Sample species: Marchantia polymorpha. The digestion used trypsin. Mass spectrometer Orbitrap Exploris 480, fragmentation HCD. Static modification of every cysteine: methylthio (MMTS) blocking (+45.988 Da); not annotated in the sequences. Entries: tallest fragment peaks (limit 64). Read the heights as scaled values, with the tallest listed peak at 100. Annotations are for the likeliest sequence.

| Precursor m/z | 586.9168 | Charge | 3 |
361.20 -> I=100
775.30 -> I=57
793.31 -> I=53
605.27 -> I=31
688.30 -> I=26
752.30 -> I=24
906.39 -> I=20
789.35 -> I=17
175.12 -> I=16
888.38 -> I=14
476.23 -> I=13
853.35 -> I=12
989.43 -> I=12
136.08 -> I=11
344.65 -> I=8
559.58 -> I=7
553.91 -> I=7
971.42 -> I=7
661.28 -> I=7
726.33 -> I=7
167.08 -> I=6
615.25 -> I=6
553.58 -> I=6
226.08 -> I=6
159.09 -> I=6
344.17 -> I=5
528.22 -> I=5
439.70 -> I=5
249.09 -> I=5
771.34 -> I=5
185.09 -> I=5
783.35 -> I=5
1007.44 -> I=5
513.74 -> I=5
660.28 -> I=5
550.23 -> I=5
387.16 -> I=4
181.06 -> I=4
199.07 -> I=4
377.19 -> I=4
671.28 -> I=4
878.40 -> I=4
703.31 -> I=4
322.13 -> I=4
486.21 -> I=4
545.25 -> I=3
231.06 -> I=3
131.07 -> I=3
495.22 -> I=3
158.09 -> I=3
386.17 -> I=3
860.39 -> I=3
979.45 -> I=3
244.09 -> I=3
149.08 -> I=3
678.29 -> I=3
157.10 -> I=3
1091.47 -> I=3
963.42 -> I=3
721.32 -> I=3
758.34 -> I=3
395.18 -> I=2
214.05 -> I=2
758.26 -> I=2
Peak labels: 136.08 -> Imm-Y | 158.09 -> y1-NH3 | 159.09 -> Imm-W | 175.12 -> y1 | 226.08 -> b2-H2O | 231.06 -> int. DD | 244.09 -> b2 | 249.09 -> int. TM[Oxidation] | 344.17 -> y2-NH3 | 361.20 -> y2 | 387.16 -> int. RDD | 476.23 -> y3 | 495.22 -> b8-H2O^2 | 545.25 -> b4-H2O | 550.23 -> int. YRDD | 605.27 -> y4 | 660.28 -> b5-H2O | 678.29 -> b5 | 688.30 -> y5-CH4SO | 752.30 -> y5 | 775.30 -> b6-H2O | 789.35 -> y6-CH4SO | 793.31 -> b6 | 853.35 -> y6 | 878.40 -> a7 | 888.38 -> b7-H2O | 906.39 -> b7 | 979.45 -> a8 | 989.43 -> b8-H2O | 1007.44 -> b8
Rank 1: ENYRDDLTM[Oxidation]EDWR (0.99)
Modified residues: oxidation on M9
Molecular formula: C73H107N21O28S
Precursor error: -1.7 ppm
Bond coverage: 9 of 12
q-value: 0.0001